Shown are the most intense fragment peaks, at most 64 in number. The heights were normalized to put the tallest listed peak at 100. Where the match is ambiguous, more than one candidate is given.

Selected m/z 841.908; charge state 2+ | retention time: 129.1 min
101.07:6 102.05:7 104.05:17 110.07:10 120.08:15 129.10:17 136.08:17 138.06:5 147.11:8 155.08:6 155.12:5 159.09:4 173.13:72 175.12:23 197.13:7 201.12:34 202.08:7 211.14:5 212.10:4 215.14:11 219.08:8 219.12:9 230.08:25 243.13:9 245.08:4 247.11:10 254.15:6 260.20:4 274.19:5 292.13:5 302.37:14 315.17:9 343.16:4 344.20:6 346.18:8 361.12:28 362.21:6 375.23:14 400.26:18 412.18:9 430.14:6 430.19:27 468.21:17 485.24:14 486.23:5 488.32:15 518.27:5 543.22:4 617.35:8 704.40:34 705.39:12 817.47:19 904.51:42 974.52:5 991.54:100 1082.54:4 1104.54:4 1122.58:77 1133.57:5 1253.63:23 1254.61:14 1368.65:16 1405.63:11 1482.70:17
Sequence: SINDMMSSLSELTVR, 99%
Elemental formula: C68H119N19O26S2
Intensity explained: 72%
Backbone bonds with an ion: 12 of 14
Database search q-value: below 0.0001
Protein: Dedicator of cytokinesis protein 1 (Dock1, Q8BUR4)
Location: 778-792
Neutral mass: 1681.801 Da
Order not shown by the fragments: S1-I2, S10-E11
Explained peaks:
  102.05 Imm-E
  104.05 Imm-M
  173.13 a2
  175.12 y1
  197.13 internal LT-H2O
  201.12 b2
  202.08 internal ND-CO
  215.14 internal LT
  219.08 internal MS
  230.08 internal ND
  243.13 internal EL
  274.19 y2
  315.17 b3
  343.16 internal IND
  361.12 internal NDM
  375.23 y3
  412.18 b4-H2O
  430.19 b4
  488.32 y4
  543.22 b5-H2O
  704.40 y6
  705.39 y6 M+1
  817.47 y7
  904.51 y8
  974.52 y9-NH3
  991.54 y9
  1122.58 y10
  1253.63 y11
  1254.61 y11 M+1
  1368.65 y12
  1482.70 y13

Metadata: The study covers Mus musculus and Rattus norvegicus. Sample conditions: material: brain membrane fraction; treatment: none (input membranes); method: Q Exactive HF-X, HCD top25. The protein sample was treated with trypsin for digestion. MS2 fragmentation method: HCD.